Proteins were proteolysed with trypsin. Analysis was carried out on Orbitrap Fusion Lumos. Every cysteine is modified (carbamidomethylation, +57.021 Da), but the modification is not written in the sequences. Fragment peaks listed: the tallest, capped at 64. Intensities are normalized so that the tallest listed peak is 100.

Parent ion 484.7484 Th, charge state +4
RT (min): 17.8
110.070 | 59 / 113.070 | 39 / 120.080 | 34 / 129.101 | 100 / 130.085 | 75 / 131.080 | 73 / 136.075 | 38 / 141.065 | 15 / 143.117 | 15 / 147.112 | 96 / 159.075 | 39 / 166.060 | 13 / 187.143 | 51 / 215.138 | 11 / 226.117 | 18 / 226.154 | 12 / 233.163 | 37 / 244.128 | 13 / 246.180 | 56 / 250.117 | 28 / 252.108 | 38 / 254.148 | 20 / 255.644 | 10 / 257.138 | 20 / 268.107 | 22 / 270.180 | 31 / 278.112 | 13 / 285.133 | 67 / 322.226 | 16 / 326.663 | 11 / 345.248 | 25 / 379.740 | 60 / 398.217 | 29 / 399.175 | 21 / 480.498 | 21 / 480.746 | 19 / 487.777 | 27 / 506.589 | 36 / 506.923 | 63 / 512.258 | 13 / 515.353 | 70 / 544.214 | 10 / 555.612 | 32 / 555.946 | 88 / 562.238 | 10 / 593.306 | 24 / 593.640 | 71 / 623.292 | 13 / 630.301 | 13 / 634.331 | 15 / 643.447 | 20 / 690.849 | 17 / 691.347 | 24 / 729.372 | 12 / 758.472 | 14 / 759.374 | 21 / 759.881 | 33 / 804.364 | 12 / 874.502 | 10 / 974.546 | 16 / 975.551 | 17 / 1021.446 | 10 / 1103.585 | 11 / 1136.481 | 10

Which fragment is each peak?
147.112 -> y1, 246.180 -> y2, 345.248 -> y3, 515.353 -> y5, 643.447 -> y6, 322.226 -> y6^2, 758.472 -> y7, 379.740 -> y7^2, 974.546 -> y9, 487.777 -> y9^2, 1103.585 -> y10, 690.849 -> y12^2, 759.374 -> y13^2, 506.589 -> y13^3, 555.612 -> y14^3, 593.306 -> y15^3, 159.075 -> b2, 129.101 -> y1-H2O, 130.085 -> y1-NH3, 141.065 -> b2-H2O, 254.148 -> b3-H2O, 326.663 -> b6-H2O^2, 131.080 -> a2, 187.143 -> internal TL-CO, 215.138 -> internal TL, 244.128 -> internal DK, 250.117 -> internal NY-CO, 252.108 -> internal HN, 257.138 -> internal FH-CO, 270.180 -> internal GIV, 278.112 -> internal NY, 285.133 -> internal FH, 398.217 -> internal LFH, 399.175 -> internal FHN, 512.258 -> internal LFHN, 544.214 -> internal HNYE, 562.238 -> internal FHNY, 110.070 -> immonium H, 120.080 -> immonium F, 136.075 -> immonium Y, 506.923 -> y13^3 13C, 691.347 -> y12^2 13C, 759.881 -> y13^2 13C, 975.551 -> y9 13C

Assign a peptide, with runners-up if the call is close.
1) GTLFHNYETDDKGIVVK (prob. 0.99)

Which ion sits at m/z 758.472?
m/z 758.472 corresponds to y7, i.e. the last 7 residues (DKGIVVK), charge 1+.